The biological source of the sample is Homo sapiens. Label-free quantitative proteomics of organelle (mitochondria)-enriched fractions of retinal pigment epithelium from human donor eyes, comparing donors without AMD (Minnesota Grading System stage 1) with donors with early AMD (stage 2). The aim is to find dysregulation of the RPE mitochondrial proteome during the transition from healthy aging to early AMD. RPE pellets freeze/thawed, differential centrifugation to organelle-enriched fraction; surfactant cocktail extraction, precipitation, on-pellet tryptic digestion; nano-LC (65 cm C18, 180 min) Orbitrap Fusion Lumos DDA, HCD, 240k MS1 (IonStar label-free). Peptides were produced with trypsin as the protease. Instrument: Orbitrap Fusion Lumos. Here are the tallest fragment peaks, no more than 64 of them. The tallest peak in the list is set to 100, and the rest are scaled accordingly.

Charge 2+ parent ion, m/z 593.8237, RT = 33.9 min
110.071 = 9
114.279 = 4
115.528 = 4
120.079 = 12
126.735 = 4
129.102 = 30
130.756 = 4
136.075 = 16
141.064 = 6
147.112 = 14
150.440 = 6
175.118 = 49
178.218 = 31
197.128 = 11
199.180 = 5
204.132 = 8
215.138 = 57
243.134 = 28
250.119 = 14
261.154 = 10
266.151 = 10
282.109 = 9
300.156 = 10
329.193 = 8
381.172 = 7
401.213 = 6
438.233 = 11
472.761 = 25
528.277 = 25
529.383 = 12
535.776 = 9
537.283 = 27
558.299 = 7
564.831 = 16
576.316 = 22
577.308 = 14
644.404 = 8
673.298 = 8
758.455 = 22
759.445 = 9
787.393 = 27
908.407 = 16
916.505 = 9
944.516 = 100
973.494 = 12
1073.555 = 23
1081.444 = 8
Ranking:
  LEGENDLLKR, 99%
Mods: none
Molecular formula: C50H87N15O18
Calculated monoisotopic mass: 1185.6354 Da
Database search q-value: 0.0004
Protein: Calcium-binding and coiled-coil domain-containing protein 2 (CALCOCO2, Q13137)
Species: Homo sapiens
Observed mass: 1185.633 Da
Peaks accounted for: 175.118 [y1], 529.383 [y4], 644.404 [y5], 758.455 [y6], 944.516 [y8], 472.761 [y8++], 1073.555 [y9], 537.283 [y9++], 243.134 [b2], 300.156 [b3], 528.277 [y9-H2O++], 215.138 [a2]